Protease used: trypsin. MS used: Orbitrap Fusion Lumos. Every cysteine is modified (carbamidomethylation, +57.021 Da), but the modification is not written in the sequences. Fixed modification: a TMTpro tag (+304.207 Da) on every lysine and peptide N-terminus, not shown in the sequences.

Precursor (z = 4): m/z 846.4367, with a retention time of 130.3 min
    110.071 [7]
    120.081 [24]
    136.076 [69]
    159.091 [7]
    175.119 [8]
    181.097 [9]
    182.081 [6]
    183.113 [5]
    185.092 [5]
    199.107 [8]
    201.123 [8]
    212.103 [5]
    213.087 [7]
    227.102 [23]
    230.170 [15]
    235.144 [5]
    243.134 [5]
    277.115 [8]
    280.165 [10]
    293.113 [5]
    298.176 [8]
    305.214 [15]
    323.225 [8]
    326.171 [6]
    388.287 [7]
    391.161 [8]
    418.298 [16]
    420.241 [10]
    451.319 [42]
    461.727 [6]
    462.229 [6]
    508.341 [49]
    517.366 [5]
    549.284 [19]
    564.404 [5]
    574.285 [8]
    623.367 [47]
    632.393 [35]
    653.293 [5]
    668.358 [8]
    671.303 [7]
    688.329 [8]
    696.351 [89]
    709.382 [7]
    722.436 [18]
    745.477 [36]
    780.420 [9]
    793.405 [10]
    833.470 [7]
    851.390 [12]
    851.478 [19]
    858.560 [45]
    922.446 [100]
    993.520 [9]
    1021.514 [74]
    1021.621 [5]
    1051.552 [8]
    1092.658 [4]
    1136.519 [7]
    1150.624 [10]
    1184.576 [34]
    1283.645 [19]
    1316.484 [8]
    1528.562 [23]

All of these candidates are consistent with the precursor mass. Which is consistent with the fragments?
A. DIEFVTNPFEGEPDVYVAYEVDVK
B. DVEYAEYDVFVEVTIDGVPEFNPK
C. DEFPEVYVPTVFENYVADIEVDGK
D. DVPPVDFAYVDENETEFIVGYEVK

Answer: C
b and y ions that find a matching peak: 2 for A, 2 for B, 14 for C and 2 for D.

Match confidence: 99%
Interpreted peaks:
120.081 → F immonium
136.076 → Y immonium
181.097 → internal-PT-18
183.113 → internal-TV-18
199.107 → internal-PT
201.123 → internal-TV
227.102 → internal-PE
243.134 → internal-IE
280.165 → internal-VPT-18
298.176 → internal-VPT
305.214 → whole tag
326.171 → internal-PEV
391.161 → internal-FEN
420.241 → b1
451.319 → y1
508.341 → y2
549.284 → b2
574.285 → internal-PTVFE
623.367 → y3
668.358 → a3
688.329 → internal-PTVFEN
696.351 → b3
722.436 → y4
793.405 → b4
833.470 → y5-18
851.478 → y5
922.446 → b5
993.520 → a6
1021.514 → b6
1150.624 → y8
1184.576 → b7
1283.645 → b8